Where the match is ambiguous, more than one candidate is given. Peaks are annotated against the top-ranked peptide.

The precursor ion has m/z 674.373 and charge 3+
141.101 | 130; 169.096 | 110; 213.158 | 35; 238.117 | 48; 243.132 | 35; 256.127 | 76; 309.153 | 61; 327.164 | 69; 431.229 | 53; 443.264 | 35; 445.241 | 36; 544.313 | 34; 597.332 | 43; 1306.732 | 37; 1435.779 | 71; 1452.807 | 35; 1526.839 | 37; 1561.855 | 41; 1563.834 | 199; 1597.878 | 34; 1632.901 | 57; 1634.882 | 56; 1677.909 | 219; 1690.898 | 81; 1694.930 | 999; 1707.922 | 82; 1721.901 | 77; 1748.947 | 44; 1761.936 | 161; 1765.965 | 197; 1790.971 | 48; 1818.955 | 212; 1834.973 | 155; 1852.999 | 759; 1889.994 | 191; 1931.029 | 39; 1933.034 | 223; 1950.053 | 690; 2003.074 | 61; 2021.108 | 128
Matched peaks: 141.101 = a2 | 169.096 = b2 | 238.117 = b3-H2O | 243.132 = y2-NH3 | 256.127 = b3 | 309.153 = b4-H2O | 327.164 = b4 | 1452.807 = y12-NH3 | 1526.839 = y13 | 1597.878 = y14 | 1632.901 = b16 | 1677.909 = y15-NH3 | 1694.930 = y15 | 1748.947 = y16-NH3 | 1761.936 = b17 | 1765.965 = y16 | 1834.973 = y17-H2O | 1852.999 = y17 | 1889.994 = b18 | 1933.034 = y18-NH3 | 1950.053 = y18
Top candidate: APSAPAGLEEKLRALQEQL
Certainty: 99%
Also possible: none found
Modifications: none
Theoretical neutral mass: 2020.0953 Da
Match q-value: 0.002
Taxon: Caenorhabditis elegans
Neutral mass: 2020.097 Da

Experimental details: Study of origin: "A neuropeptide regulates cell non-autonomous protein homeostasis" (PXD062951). Organism: Caenorhabditis elegans. These are peptides measured without any protease digest. Instrument for these spectra: Q Exactive.